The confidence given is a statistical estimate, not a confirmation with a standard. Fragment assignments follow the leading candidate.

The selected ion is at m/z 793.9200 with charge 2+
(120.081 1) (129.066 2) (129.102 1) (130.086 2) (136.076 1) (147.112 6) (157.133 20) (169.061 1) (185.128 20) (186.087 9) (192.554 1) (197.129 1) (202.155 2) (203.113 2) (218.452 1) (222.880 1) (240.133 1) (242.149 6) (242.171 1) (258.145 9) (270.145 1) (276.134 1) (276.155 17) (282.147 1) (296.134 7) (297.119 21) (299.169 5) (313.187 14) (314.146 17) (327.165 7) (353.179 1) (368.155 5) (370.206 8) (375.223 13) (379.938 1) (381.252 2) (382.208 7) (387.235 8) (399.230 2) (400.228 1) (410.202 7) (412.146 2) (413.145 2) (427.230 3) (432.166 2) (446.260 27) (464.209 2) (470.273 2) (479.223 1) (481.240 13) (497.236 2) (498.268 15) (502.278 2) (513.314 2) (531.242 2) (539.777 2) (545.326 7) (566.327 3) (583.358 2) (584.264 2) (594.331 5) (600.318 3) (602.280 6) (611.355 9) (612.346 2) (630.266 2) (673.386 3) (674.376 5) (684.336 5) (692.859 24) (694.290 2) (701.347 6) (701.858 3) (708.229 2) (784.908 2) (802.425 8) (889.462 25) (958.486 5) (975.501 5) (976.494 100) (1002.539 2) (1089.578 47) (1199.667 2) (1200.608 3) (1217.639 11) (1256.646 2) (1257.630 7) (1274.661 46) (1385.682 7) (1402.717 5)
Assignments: y_1 (147.112), y_2 (276.155), y_3 (375.223), y_4 (446.260), y_5 (545.326), y_6 (674.376), y_7 (802.425), y_8 (889.462), y_9 (976.494), y_10 (1089.578), y_11 (1217.639), y_12 (1274.661), y_13 (1402.717), y_13++ (701.858), b_2 (185.128), b_3 (313.187), b_4 (370.206), b_5 (498.268), b_6 (611.355), y_1-H2O (129.102), y_1-NH3 (130.086), y_2-H2O (258.145), y_9-H2O (958.486), y_11-NH3 (1200.608), y_11-H2O++ (600.318), y_12-H2O (1256.646), y_12-NH3 (1257.630), y_13-NH3 (1385.682), y_13-H2O++ (692.859), b_4-NH3 (353.179), b_5-NH3 (481.240), b_6-NH3 (594.331), a_2 (157.133), a_5 (470.273), a_6 (583.358), precursor-H2O++ (784.908), int(QG) (186.087), int(LQ) (242.149), int(LQG) (299.169), int(QGQ) (314.146), int(LQGQ) (427.230)
Putative peptide: ALQGQISSQQ[+0.9840]VAVEK, tentative, 50%; or ALQGQISSQ[+0.9840]QVAVEK, tentative, 45%
Protein match: Dystonin (DST, Q03001)
Protein positions: 4091-4105
Protein's organism: Homo sapiens

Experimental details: The origin of the sample is Homo sapiens. Proteins were proteolysed with trypsin. Ion dissociation was performed by HCD.